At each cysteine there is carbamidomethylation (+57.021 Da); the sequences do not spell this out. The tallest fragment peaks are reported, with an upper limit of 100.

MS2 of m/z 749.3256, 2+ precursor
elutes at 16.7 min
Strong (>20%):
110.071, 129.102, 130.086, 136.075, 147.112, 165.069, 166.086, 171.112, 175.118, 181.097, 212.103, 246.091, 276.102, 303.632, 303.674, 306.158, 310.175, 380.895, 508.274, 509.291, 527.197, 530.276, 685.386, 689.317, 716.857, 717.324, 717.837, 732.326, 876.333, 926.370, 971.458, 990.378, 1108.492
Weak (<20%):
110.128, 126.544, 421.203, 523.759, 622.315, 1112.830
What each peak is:
y1: 147.112
y2: 310.175
y4: 508.274
y5: 622.315
y8: 971.458
y9: 1108.492
b2: 276.102
b4: 527.197
b7: 876.333
b8: 990.378
y1-H2O: 129.102
y1-NH3: 130.086
b2-CH4SO: 212.103
b8-CH4SO: 926.370
precursor-CH4SO++: 717.324
imm(H): 110.071
imm(Y): 136.075
Peptide: M(ox)QNHGYENPTYK
Match confidence: firm, 99%
Other candidates: none found
Modified residues: oxidation on M1
Calculated mass: 1496.6354 Da
Error: +0.8 ppm
Intensity explained: 51%
Protein match: Amyloid beta precursor like protein 2 (APLP2, Q06481)
Neutral mass: 1496.637 Da
Order not fixed by the main ion series: M1-Q2, G5-E7, P9-T10

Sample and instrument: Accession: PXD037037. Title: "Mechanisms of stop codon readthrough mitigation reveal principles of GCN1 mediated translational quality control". Organisms in this study: Caenorhabditis elegans and Homo sapiens. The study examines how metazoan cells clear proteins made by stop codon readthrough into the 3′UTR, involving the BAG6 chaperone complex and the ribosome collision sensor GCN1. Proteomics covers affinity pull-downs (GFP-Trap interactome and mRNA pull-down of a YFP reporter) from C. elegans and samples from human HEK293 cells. Protein cleavage by trypsin. Measured on Q Exactive HF (HCD).